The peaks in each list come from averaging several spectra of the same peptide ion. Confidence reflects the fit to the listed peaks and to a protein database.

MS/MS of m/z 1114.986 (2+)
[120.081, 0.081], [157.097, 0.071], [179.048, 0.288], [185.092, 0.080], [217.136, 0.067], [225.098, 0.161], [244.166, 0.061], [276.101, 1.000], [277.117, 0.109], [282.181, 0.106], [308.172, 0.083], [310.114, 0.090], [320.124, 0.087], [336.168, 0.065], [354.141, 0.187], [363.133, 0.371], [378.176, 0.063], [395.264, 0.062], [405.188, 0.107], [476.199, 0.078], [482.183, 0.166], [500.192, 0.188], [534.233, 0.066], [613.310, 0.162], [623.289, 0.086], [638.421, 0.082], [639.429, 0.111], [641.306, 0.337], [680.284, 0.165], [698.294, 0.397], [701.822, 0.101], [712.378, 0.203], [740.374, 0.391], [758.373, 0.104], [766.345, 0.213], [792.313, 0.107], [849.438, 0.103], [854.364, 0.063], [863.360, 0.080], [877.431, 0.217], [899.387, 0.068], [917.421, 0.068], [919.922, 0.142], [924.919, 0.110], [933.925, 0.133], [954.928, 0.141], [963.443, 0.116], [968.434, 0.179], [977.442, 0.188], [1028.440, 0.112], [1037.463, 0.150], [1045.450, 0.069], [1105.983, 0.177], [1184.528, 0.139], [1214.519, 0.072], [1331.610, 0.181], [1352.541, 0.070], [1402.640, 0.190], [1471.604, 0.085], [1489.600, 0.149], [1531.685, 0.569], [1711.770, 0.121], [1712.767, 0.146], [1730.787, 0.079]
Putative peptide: LAFGDHVHC[Carbamidomethyl]FFAEPTHSPC[Carbamidomethyl]
Conf.: very high, 99%
Modifications: carbamidomethylation on C9 and carbamidomethylation on C19
Matched intensity: 79%
Cleavages seen: 13 of 18
Protein: D-serine dehydratase (dsdA, P00926)
Location: 293-311
Protein's organism: Escherichia coli
Order not fixed by the main ion series: L1-D5, P14-T15
Annotation:
imm F	120.081
int SP-28	157.097
y1	179.048
int SP	185.092
int HS	225.098
y2	276.101
int GDH	310.114
int FGD	320.124
int PTH	336.168
y3	363.133
y4-18	482.183
y4	500.192
int HVHC[Carbamidomethyl]	534.233
a6	613.310
b6-18	623.289
b6	641.306
y6-18	680.284
y6	698.294
b12^2	701.822
a7	712.378
b7	740.374
b13^2	766.345
a8	849.438
y14-18^2	854.364
y14^2	863.360
b8	877.431
b16-18^2	924.919
b16^2	933.925
b17-18^2	968.434
b17^2	977.442
b9	1037.463
y9	1045.450
p-18^2	1105.983
b10	1184.528
b11	1331.610
y11	1352.541
b12	1402.640
y12-18	1471.604
y12	1489.600
b13	1531.685
b15-18	1711.770
b15-18 iso1	1712.767

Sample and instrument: Sample source (organism): Escherichia coli. Frag. method: HCD.